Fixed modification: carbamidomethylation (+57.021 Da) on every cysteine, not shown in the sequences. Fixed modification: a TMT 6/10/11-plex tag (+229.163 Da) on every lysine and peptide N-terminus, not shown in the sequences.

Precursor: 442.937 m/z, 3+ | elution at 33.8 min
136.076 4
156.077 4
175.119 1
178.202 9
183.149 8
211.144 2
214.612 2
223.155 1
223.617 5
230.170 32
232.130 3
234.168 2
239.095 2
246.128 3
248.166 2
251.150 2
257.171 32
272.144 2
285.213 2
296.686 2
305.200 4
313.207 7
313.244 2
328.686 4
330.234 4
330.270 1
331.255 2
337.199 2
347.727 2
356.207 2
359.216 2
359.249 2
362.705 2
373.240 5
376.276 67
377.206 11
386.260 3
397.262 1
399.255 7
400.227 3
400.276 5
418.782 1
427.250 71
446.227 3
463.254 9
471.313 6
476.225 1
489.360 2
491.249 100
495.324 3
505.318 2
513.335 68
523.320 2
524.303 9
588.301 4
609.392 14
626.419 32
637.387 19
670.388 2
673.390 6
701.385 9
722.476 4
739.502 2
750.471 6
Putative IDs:
* M[Oxidation]NPIIHK (confident, 99%)
Mods: oxidation on M1
Molecular formula: C54[13C]8H105N13[15N]2O14S
Monoisotopic mass: 1325.7895 Da
Bonds covered: 6 of 6
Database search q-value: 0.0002
Peak identities: 376.276 is y1, 513.335 is y2, 257.171 is y2^2+, 626.419 is y3, 739.502 is y4, 418.782 is y5^2+, 377.206 is b1, 491.249 is b2, 588.301 is b3, 701.385 is b4, 359.249 is y1-NH3, 495.324 is y2-H2O, 609.392 is y3-NH3, 305.200 is y3-NH3^2+, 722.476 is y4-NH3, 427.250 is b2-CH4SO, 524.303 is b3-CH4SO, 637.387 is b4-CH4SO, 750.471 is b5-CH4SO, 463.254 is a2, 673.390 is a4, 183.149 is internal-PI-CO, 211.144 is internal-PI, 223.155 is internal-IH-CO, 251.150 is internal-IH, 230.170 is cleaved tag

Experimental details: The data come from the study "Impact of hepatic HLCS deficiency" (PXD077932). Taxon: Mus musculus. Sample conditions: run type: fraction series; material: liver; genotype: Hlcs floxed; time: 24 h fasted; tmt mix: eGFP-injected control and iCre-injected Hlcs liver knockout; fraction: 7. Protein digestion was performed with trypsin. Tandem mass spectra were obtained on Orbitrap Fusion Lumos by means of HCD fragmentation.